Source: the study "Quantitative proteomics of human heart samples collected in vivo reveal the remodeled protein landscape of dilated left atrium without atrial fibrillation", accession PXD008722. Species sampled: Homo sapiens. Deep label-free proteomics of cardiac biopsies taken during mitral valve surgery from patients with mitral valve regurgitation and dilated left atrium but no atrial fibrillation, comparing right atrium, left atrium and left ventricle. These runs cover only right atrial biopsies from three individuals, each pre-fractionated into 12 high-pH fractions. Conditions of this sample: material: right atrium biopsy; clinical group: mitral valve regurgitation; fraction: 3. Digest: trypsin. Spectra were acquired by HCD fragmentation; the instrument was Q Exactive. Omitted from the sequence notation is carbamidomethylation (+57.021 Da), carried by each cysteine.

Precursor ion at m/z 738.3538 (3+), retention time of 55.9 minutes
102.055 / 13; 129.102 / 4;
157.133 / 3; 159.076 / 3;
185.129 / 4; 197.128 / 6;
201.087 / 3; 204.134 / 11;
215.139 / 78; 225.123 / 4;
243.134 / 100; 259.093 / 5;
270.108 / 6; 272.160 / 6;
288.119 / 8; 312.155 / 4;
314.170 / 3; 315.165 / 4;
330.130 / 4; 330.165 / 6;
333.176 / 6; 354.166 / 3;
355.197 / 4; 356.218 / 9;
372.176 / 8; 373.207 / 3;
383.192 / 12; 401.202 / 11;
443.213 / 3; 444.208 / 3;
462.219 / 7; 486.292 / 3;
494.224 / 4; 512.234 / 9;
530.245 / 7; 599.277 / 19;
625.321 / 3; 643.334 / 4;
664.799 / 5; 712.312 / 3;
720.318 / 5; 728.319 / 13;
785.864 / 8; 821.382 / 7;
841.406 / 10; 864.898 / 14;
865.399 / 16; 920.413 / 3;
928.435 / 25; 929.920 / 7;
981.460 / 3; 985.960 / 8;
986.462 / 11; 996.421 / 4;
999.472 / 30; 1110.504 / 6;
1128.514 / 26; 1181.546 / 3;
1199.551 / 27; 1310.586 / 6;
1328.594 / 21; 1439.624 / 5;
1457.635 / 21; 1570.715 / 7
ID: LELQ(+0.98)SALEEAEASLEHEEGK
Assignment confidence: 98%
Modifications: deamidation on Q4 | Formula: C93H149N23O39 | Precursor mass error: +0.6 ppm | Bond coverage: 17 of 19 | Taxon: Homo sapiens | Neutral mass: 2212.040 Da | Residues whose order the peaks leave open: L1-E2, G19-K20
Labelled peaks: 102.055 [imm(E)] | 129.102 [y1-H2O] | 157.133 [internal-AL-CO] | 159.076 [internal-SA] | 185.129 [internal-AL] | 201.087 [internal-EA] | 204.134 [y2] | 215.139 [a2] | 225.123 [b2-H2O] | 243.134 [b2] | 259.093 [internal-EE] | 270.108 [internal-Q(+0.98)SA-H2O] | 272.160 [internal-SAL] | 288.119 [internal-Q(+0.98)SA] | 312.155 [internal-LQ(+0.98)S-H2O] | 314.170 [internal-ALE] | 315.165 [y3-H2O] | 330.130 [internal-EEA] | 330.165 [internal-LQ(+0.98)S] | 333.176 [y3] | 354.166 [internal-ELQ(+0.98)-H2O] | 356.218 [b3] | 372.176 [internal-ELQ(+0.98)] | 401.202 [internal-LQ(+0.98)SA] | 443.213 [internal-ALEE] | 444.208 [y4-H2O] | 462.219 [y4] | 599.277 [y5] | 625.321 [b6-H2O] | 643.334 [b6] | 664.799 [y12²⁺] | 720.318 [y13-H2O²⁺] | 728.319 [y6] | 785.864 [y14²⁺] | 821.382 [y15²⁺] | 841.406 [y7] | 864.898 [y16²⁺] | 865.399 [y16²⁺ 13C] | 920.413 [y17-H2O²⁺] | 928.435 [y8] | 981.460 [y9-H2O] | 985.960 [y18²⁺] | 986.462 [y18²⁺ 13C] | 999.472 [y9] | 1110.504 [y10-H2O] | 1128.514 [y10] | 1181.546 [y11-H2O] | 1199.551 [y11] | 1310.586 [y12-H2O] | 1328.594 [y12] | 1439.624 [y13-H2O] | 1457.635 [y13] | 1570.715 [y14]